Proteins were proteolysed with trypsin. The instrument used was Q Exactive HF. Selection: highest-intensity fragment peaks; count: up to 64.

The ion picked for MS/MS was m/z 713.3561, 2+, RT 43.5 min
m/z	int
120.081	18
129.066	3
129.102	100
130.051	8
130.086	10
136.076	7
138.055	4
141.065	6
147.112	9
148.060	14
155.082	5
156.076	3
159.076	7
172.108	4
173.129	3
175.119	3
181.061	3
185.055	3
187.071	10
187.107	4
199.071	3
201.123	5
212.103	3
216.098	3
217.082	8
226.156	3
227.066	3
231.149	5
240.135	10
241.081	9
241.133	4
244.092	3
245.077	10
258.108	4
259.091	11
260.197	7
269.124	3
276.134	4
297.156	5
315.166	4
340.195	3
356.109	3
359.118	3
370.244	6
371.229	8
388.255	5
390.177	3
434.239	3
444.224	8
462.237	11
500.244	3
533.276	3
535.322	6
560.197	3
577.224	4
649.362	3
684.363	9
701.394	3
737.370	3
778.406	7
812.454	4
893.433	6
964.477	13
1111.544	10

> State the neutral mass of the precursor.
That works out to 1424.698 Da: (m/z − 1.00728) × 2.

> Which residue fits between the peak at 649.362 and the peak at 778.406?
Difference 129.044, in line with glutamate (E) (residue mass 129.043).

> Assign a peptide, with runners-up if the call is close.
GEKFADENFQLK
Probability: 0.99

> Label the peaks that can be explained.
imm(F)	120.081
y1-H2O	129.102
y1-NH3	130.086
y1	147.112
a2	159.076
b2	187.071
y2	260.197
b3-H2O	297.156
b3	315.166
DEN internal	359.118
y3-H2O	370.244
y3-NH3	371.229
y3	388.255
NFQ internal	390.177
a4	434.239
b4-H2O	444.224
b4	462.237
b5	533.276
y4	535.322
y5	649.362
y6	778.406
y7	893.433
y8	964.477
y9	1111.544

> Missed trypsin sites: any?
n = 1; after K3.

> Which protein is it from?
Peptidyl-prolyl cis-trans isomerase (ALT_2019, A0AAN4PEK9, Aspergillus lentulus), residues 79 to 90 (not unique: other genes encoding it, 1).